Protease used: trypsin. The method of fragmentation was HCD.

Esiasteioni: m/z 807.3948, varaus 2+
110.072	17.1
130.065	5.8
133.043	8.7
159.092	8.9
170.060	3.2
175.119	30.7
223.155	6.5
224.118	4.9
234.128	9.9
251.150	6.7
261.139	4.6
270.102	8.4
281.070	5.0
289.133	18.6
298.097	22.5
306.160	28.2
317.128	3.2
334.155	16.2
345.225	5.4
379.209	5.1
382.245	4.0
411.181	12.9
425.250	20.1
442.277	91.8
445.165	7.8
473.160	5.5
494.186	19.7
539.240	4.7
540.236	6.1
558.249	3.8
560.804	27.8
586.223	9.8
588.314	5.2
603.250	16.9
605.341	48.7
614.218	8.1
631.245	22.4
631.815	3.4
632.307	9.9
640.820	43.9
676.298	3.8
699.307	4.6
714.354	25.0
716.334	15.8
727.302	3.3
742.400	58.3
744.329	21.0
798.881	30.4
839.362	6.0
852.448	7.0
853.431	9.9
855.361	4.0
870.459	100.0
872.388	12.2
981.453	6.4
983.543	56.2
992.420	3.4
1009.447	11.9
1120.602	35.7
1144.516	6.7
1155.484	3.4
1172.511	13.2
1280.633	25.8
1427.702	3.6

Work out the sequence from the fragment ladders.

With m/z 807.3948 and charge 2+, the precursor has a neutral mass of 1612.775 Da.

y-ion ladder, read starting at the C-terminus, from H2O plus a proton (19.018):
y1 175.119: +156.101 = R
y3 345.225: +170.106 = tentatively A + V, or G + L/I, order unknown
y4 442.277: +97.052 = P
y5 605.341: +163.064 = Y
y6 742.400: +137.059 = H
y7 870.459: +128.059 = Q
y8 983.543: +113.084 = L/I
y9 1120.602: +137.059 = H
y10 1280.633: +160.031 = C(+57.02)
y11 1427.702: +147.069 = F
Delta mass, final y ion to intact peptide (MH+): 186.08 = W

Reading the b ions from the N-terminus, with a proton (1.007) as the start:
b2 334.155: +333.148 = tentatively F + W, order unknown
b3 494.186: +160.031 = C(+57.02)
b4 631.245: +137.059 = H
b5 744.329: +113.084 = L/I
b6 872.388: +128.059 = Q
b7 1009.447: +137.059 = H
b8 1172.511: +163.064 = Y

The steps fix WFC[Carbamidomethyl]HLQHYP[170.106 Da]R, where a mass stands for residues that they leave open. Read L as L or I.

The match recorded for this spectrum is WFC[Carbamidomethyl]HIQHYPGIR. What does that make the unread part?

170.106 Da is GI, whose residues add up to 170.106.
Peptide mass: 1612.772 Da (calculated).

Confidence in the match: 0.99
Peak identities: imm. H at 110.072 | imm. C(cam) at 133.043 | imm. W at 159.092 | y1 at 175.119 | int(HI-CO) at 223.155 | int(HI) at 251.150 | int(C[Carbamidomethyl]H-CO) at 270.102 | int(C[Carbamidomethyl]H) at 298.097 | a2 at 306.160 | b2 at 334.155 | y3 at 345.225 | int(HIQ) at 379.209 | int(C[Carbamidomethyl]HI) at 411.181 | y4-NH3 at 425.250 | y4 at 442.277 | int(FC[Carbamidomethyl]H) at 445.165 | b3 at 494.186 | int(C[Carbamidomethyl]HIQ) at 539.240 | int(FC[Carbamidomethyl]HI) at 558.249 | y9++ at 560.804 | y5-NH3 at 588.314 | a4 at 603.250 | y5 at 605.341 | b4 at 631.245 | y10-NH3++ at 632.307 | y10++ at 640.820 | y11++ at 714.354 | a5 at 716.334 | y6 at 742.400 | b5 at 744.329 | precursor-NH3++ at 798.881 | y7-NH3 at 853.431 | b6-NH3 at 855.361 | y7 at 870.459 | b6 at 872.388 | a7 at 981.453 | y8 at 983.543 | b7-NH3 at 992.420 | b7 at 1009.447 | y9 at 1120.602 | a8 at 1144.516 | b8-NH3 at 1155.484 | b8 at 1172.511 | y10 at 1280.633 | y11 at 1427.702